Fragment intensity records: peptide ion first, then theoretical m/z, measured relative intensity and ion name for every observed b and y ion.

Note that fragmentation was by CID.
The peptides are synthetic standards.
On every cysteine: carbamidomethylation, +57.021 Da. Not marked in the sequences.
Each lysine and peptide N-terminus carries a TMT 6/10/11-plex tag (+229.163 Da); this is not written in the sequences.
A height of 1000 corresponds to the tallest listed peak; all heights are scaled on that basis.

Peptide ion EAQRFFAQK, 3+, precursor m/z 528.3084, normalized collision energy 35
(357.708,160) (b4^2)
(359.213,70) (b1)
(376.276,170) (y1)
(430.250,60) (b2)
(431.243,40) (b5^2)
(504.334,190) (y2)
(513.308,40) (y6^2)
(540.295,50) (b7^2)
(558.308,80) (b3)
(575.371,250) (y3)
(577.338,40) (y7^2)
(604.325,60) (b8^2)
(612.856,450) (y8^2)
(714.410,1000) (b4)
(722.440,100) (y4)
(869.508,80) (y5)

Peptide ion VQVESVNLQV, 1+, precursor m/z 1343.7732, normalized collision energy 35
(457.297,120) (b2)
(556.366,130) (b3)
(685.408,370) (b4)
(772.440,340) (b5)
(871.509,480) (b6)
(985.552,730) (b7)
(1015.542,20) (y9)
(1098.636,1000) (b8)
(1226.694,1000) (b9)

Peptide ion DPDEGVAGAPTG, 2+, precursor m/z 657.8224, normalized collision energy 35
(274.140,330) (y3)
(345.177,20) (y4)
(402.198,40) (y5)
(442.250,20) (b2)
(473.235,90) (y6)
(557.277,50) (b3)
(572.304,30) (y7)
(629.325,100) (y8)
(842.409,150) (b6)
(873.395,10) (y10)
(913.446,120) (b7)
(970.468,50) (b8)
(1041.505,1000) (b9)

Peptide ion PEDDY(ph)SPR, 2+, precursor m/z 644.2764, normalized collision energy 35
(272.172,120) (y2)
(359.204,510) (y3)
(456.266,210) (b2)
(571.292,680) (b3)
(602.233,1000) (y4)
(686.319,920) (b4)
(717.260,610) (y5)
(832.287,150) (y6)
(929.349,150) (b5)
(961.330,20) (y7)
(1016.381,190) (b6)
(1113.434,260) (b7)